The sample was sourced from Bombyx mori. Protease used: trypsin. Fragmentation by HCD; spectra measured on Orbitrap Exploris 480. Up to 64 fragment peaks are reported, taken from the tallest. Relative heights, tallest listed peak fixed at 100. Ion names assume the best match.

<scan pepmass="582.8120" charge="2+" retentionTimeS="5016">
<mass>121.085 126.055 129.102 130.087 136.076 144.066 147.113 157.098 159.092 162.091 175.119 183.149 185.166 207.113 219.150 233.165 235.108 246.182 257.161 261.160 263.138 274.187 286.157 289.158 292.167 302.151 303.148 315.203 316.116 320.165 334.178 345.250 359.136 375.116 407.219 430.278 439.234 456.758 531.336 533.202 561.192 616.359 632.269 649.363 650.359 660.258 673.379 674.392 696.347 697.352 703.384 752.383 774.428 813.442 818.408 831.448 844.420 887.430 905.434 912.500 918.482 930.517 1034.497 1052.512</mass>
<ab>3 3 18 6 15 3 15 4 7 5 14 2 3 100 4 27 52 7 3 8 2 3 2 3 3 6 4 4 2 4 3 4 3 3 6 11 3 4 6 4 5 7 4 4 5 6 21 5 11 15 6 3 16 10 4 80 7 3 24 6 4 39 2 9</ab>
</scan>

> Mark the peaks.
[(175.119, "y1+"), (274.187, "y2+"), (430.278, "y4+"), (616.359, "y5+"), (673.379, "y6+"), (774.428, "y7+"), (831.448, "y8+"), (930.517, "y9+"), (235.108, "b2+"), (334.178, "b3+"), (257.161, "y2-NH3+"), (813.442, "y8-H2O+"), (407.219, "y8-H2O++"), (912.500, "y9-H2O+"), (456.758, "y9-H2O++"), (207.113, "a2+"), (129.102, "int VG-CO"), (157.098, "int VG"), (159.092, "immonium W")]

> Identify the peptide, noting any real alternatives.
SFVGTGWGVVR
Match probability: 0.99

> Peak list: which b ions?
b2 and b3.

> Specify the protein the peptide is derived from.
Peptidase S1 domain-containing protein (A0A8R2DK30), residues 340 to 350; it is shared, with other genes numbering 1.

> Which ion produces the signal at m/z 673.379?
The ion at m/z 673.379 is y6+, corresponding to the last 6 residues (GWGVVR), charge 1+.

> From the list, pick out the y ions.
y1, y2, y4, y5, y6, y7, y8 and y9.